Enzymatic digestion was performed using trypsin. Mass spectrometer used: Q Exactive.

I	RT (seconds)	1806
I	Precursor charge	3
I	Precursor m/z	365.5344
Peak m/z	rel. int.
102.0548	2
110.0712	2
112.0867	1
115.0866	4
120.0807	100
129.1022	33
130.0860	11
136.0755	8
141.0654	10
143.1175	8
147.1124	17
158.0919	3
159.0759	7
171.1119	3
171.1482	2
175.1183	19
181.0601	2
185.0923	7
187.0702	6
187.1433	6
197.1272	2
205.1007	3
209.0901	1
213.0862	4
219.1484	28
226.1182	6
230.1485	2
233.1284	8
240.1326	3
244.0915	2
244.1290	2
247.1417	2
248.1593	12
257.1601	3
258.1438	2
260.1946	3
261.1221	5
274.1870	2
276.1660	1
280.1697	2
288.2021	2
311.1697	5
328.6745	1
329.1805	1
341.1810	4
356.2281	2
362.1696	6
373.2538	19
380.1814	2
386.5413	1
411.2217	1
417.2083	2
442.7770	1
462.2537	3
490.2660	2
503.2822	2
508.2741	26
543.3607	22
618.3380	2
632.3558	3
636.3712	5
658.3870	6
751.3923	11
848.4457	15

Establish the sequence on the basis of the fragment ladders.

Precursor at m/z 365.5344 and 3+, hence neutral mass 1093.581 Da.

y ladder, starting at 19.018 for water plus a proton, read from the C-terminus:
y1 147.1124: +128.0946 = K
y2 248.1593: +101.0469 = T
y3 411.2217: +163.0624 = Y
y4 508.2741: +97.0524 = P
y5 636.3712: +128.0971 = K
y6 751.3923: +115.0211 = D
y7 848.4457: +97.0534 = P
Intact peptide (MH+) less the final y ion: 246.14 = a gap that could be F + V

So far the sequence reads [246.14 Da]PDKPYTK, with masses in place of the unread parts.

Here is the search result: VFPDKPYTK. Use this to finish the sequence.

246.14 Da is VF, whose residues add up to 246.137.
Peptide mass: 1093.581 Da (calculated).

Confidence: firm, 99%
Fragment matches: imm F 120.0807 | y1-H2O 129.1022 | y1-NH3 130.0860 | imm Y 136.0755 | y1 147.1124 | int(PD-CO) 185.0923 | int(PD) 213.0862 | a2 219.1484 | y2-H2O 230.1485 | int(PY-CO) 233.1284 | int(DK) 244.1290 | b2 247.1417 | y2 248.1593 | int(PY) 261.1221 | int(PDK) 341.1810 | int(PYT) 362.1696 | y3 411.2217 | y4-H2O 490.2660 | y4 508.2741 | y5 636.3712 | y6 751.3923 | y7 848.4457
Looks chimeric with: ADGIVVR (2+), giving y1 175.1183 | b2 187.0702 | b3 244.0915 | y2 274.1870 | y3 373.2538 | y5 543.3607 | y6 658.3870